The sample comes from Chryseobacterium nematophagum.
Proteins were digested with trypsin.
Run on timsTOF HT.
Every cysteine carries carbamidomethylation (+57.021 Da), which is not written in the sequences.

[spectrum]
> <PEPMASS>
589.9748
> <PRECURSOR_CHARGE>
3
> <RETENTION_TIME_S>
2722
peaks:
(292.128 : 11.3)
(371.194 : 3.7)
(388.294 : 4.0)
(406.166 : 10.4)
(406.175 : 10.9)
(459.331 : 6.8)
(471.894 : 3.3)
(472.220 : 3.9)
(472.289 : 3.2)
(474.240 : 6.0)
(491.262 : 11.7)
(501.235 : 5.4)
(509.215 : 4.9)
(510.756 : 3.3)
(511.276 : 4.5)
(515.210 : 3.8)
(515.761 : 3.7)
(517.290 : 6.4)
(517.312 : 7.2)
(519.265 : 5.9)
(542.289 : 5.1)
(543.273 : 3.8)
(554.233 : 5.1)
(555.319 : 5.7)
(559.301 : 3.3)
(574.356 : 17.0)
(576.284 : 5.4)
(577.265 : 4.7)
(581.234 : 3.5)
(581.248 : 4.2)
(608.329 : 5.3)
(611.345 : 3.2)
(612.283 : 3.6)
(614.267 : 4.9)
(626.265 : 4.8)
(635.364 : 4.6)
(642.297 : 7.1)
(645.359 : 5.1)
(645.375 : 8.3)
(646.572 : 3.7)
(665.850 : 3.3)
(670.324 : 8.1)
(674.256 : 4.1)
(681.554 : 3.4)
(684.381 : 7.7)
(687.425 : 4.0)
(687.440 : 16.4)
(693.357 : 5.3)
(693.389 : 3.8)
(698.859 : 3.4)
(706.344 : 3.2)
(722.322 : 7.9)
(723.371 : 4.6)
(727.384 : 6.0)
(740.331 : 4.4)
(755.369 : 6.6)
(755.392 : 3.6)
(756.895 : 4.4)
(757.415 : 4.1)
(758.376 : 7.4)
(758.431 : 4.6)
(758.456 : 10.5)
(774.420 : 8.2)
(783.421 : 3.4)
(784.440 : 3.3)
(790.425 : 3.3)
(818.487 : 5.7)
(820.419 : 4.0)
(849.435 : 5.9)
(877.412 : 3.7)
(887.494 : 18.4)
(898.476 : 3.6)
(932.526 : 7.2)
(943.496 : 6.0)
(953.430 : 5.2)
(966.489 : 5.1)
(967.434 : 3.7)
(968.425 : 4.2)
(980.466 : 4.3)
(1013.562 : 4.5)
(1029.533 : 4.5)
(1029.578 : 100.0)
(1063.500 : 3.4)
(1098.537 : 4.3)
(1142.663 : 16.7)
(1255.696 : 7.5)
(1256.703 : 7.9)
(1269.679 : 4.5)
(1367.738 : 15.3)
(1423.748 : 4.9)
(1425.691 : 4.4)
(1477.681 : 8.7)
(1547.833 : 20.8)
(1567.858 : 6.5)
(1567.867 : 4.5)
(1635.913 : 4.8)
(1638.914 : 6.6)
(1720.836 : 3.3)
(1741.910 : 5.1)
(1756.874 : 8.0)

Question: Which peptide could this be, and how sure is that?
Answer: GYYQNIPNMIDALKK
Estimated confidence: 99%
Lower-ranked matches: none

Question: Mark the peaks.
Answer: 388.294: y3, 406.175: int(YQN), 459.331: y4, 574.356: y5, 626.265: b5, 642.297: int(PNMIDA), 684.381: y12-NH3²⁺, 687.440: y6, 722.322: b6-NH3, 774.420: y13²⁺, 818.487: y7, 932.526: y8, 1029.578: y9, 1142.663: y10, 1256.703: y11, 1367.738: y12-NH3, 1547.833: y13

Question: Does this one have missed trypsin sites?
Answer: The peptide has 1, after K14.